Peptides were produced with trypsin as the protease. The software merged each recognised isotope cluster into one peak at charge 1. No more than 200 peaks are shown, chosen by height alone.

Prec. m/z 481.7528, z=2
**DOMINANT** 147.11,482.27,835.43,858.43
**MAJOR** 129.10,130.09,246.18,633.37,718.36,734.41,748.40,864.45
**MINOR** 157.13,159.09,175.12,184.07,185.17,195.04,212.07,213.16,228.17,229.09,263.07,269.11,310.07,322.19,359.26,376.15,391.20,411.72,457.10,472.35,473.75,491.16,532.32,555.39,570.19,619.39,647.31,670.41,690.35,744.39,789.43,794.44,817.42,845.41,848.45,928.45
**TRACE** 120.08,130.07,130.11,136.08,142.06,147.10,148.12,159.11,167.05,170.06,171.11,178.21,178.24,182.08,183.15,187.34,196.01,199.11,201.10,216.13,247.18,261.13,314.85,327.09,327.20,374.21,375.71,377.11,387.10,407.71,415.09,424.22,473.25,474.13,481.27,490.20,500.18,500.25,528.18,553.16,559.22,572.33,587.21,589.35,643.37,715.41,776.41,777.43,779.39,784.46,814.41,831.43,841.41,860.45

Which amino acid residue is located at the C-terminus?
Lysine (K)

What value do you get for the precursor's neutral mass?
The calculation (m/z − 1.00728) × 2 returns 961.491 Da.

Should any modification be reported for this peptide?
Yes. Modification list: oxidation on M4.

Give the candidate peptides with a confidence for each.
NNDM[Oxidation]LIVK - confident

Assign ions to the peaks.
{"147.11": "y1", "246.18": "y2", "359.26": "y3", "472.35": "y4", "619.39": "y5", "734.41": "y6", "848.45": "y7", "229.09": "b2", "491.16": "b4", "129.10": "y1-H2O", "130.09": "y1-NH3", "228.17": "y2-H2O", "555.39": "y5-CH4SO", "670.41": "y6-CH4SO", "784.46": "y7-CH4SO", "831.43": "y7-NH3", "212.07": "b2-NH3", "327.09": "b3-NH3", "474.13": "b4-NH3", "587.21": "b5-NH3", "201.10": "a2", "374.21": "int(M[Oxidation]LI)", "376.15": "int(DM[Oxidation]L)", "377.11": "int(NDM[Oxidation])", "490.20": "int(NDM[Oxidation]L)", "130.11": "y1-H2O isotope", "148.12": "y1 isotope", "247.18": "y2 isotope"}

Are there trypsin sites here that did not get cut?
No.

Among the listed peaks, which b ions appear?
b2 and b4.

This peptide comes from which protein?
PIH1 domain-containing protein 1 (LOC113497228, A0A7E5VVW0, Trichoplusia ni), residues 290 to 297.

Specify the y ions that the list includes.
y1, y2, y3, y4, y5, y6 and y7.